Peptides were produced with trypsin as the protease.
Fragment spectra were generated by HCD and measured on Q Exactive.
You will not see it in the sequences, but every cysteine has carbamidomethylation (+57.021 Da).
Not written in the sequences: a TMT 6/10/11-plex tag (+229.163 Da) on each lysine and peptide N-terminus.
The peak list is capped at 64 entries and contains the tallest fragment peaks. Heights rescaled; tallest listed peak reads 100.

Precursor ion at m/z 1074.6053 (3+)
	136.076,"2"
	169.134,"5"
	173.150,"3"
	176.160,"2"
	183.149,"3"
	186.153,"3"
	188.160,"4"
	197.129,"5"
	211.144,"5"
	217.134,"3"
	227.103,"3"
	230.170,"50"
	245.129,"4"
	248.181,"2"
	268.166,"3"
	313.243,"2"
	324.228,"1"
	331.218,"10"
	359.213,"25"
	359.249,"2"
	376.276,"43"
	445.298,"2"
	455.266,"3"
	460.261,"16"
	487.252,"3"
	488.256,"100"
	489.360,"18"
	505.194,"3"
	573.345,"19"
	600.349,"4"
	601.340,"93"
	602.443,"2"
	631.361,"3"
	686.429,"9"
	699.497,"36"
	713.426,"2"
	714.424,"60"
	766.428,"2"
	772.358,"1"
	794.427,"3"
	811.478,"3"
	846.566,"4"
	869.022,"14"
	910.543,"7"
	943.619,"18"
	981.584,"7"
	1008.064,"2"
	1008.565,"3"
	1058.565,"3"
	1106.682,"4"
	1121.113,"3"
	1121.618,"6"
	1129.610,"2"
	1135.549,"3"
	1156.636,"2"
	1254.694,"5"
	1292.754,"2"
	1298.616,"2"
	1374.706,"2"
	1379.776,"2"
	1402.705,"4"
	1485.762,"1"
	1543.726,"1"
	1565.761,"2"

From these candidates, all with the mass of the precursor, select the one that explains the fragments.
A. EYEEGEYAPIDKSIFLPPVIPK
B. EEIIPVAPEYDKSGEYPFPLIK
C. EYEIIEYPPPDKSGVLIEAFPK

Answer: B

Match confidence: firm
Explained peaks: 376.28 y_1 | 489.36 y_2 | 602.44 y_3 | 699.50 y_4 | 846.57 y_5 | 943.62 y_6 | 1106.68 y_7 | 1292.75 y_9 | 1379.78 y_10 | 869.02 y_11²⁺ | 1008.06 y_13²⁺ | 1121.11 y_15²⁺ | 1156.64 y_16²⁺ | 1254.69 y_18²⁺ | 359.21 b_1 | 488.26 b_2 | 601.34 b_3 | 714.42 b_4 | 811.48 b_5 | 910.54 b_6 | 981.58 b_7 | 1485.76 b_11 | 1058.57 b_15²⁺ | 359.25 y_1-NH3 | 331.22 a_1 | 460.26 a_2 | 573.35 a_3 | 686.43 a_4 | 169.13 int(PV-CO) | 183.15 int(IP-CO) | 197.13 int(PV) | 211.14 int(IP) | 217.13 int(PF-CO) | 227.10 int(PE) | 245.13 int(PF) | 268.17 int(PVA) | 324.23 int(IIP) | 445.30 int(KS) | 455.27 int(PFPL) | 505.19 int(PEYD) | 631.36 int(KSGE) | 136.08 immonium Y | 230.17 cleaved tag | 1008.57 y_13²⁺ 13C | 1121.62 y_15²⁺ 13C